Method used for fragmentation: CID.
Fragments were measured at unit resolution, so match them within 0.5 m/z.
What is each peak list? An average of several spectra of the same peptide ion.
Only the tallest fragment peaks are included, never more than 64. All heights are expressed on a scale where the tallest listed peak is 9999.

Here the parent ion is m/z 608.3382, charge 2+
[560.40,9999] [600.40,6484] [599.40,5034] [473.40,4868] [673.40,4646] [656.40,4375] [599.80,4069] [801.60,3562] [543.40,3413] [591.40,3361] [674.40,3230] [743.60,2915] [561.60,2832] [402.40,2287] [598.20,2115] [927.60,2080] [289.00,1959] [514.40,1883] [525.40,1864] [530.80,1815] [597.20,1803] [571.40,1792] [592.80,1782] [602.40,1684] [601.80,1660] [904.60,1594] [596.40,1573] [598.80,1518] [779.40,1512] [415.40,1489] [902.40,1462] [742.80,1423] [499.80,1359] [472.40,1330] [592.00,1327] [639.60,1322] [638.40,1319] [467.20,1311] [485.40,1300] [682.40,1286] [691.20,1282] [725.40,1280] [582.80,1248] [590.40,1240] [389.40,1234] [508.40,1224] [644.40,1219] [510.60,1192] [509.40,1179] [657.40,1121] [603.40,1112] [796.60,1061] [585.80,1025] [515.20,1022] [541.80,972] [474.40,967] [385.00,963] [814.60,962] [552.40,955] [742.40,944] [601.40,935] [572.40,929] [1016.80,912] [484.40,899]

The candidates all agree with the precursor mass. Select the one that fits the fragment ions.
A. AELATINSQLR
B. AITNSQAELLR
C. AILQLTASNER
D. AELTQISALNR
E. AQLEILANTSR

D, AELTQISALNR. A count of matched b and y ions gives 5 for A, 3 for B, 2 for C, 15 for D and 3 for E.

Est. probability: 99%
Labelled peaks:
  402.40 y3
  415.40 b4
  473.40 y4
  474.40 y4 M+1
  508.40 y9++
  525.40 b5-H2O
  543.40 b5
  560.40 y5
  561.60 y5 M+1
  599.40 precursor-H2O++
  638.40 b6-H2O
  656.40 b6
  657.40 b6 M+1
  673.40 y6
  725.40 b7-H2O
  743.60 b7
  796.60 b8-H2O
  801.60 y7
  814.60 b8
  902.40 y8
  927.60 b9